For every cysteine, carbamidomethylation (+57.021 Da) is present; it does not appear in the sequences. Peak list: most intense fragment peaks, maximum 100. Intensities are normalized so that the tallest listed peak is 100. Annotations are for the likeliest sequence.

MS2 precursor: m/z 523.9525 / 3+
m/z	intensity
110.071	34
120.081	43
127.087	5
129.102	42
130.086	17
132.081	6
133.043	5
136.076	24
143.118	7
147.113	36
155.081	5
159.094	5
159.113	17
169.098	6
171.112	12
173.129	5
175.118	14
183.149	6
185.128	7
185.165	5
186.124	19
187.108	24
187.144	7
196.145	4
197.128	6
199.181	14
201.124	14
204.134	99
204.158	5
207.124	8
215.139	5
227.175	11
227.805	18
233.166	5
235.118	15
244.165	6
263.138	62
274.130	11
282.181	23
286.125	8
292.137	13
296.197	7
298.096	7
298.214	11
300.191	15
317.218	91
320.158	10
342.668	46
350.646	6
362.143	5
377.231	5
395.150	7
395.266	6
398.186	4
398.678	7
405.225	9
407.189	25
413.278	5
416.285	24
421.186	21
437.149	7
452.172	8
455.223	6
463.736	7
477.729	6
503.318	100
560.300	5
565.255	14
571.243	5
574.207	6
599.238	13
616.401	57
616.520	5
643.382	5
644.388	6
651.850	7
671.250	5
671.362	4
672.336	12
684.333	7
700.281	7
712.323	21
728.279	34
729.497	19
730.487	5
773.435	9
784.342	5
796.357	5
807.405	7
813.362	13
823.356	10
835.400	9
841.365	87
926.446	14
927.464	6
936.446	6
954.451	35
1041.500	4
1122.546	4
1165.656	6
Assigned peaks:
503.318  y5
204.134  y2
317.218  y3
841.365  b7
616.401  y6
120.081  immonium F
129.102  y1-H2O
147.113  y1
954.451  b8
110.071  immonium H
416.285  y4
187.108  y2-NH3
712.323  b6
421.186  b7++
186.124  y2-H2O
159.113  y3++
130.086  y1-NH3
235.118  int. PH
300.191  y3-NH3
201.124  int. LS
199.181  int. LL-CO
565.255  b5
171.112  b2
274.130  b5-H2O++
227.175  int. LL
823.356  b7-H2O
405.225  b4
452.172  int. GPHC
207.124  int. PH-CO
651.850  y11++
684.333  a6
395.150  int. PHC
143.118  a2
298.096  int. HC
437.149  int. CFE
936.446  b8-H2O
574.207  int. HCFE
477.729  b8++
413.278  int. LLSV
784.342  int. PHCFEL
155.081  int. GP
133.043  immonium C(cam)
377.231  a4
127.087  int. GP-CO
173.129  int. LS-CO
Proposed peptide: IGPHCFELLSVLGK
How sure: very high, 99%
Elemental formula: C72H116N18O19S; Monoisotopic mass: 1568.8385 Da; Error: -1.8 ppm; Explained intensity: 64%; Bond coverage: 12 of 13; From protein: Ribosomal protein S6 kinase beta-2 (Rps6kb2, Q9Z1M4); Protein's organism: Mus musculus; Precursor neutral mass: 1568.836 Da; Residues the ladder does not order: I1-G2

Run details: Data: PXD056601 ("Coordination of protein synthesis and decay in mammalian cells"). Material from Mus musculus was analysed. Cleaved with trypsin. Recorded with HCD fragmentation (instrument: Orbitrap Exploris 480).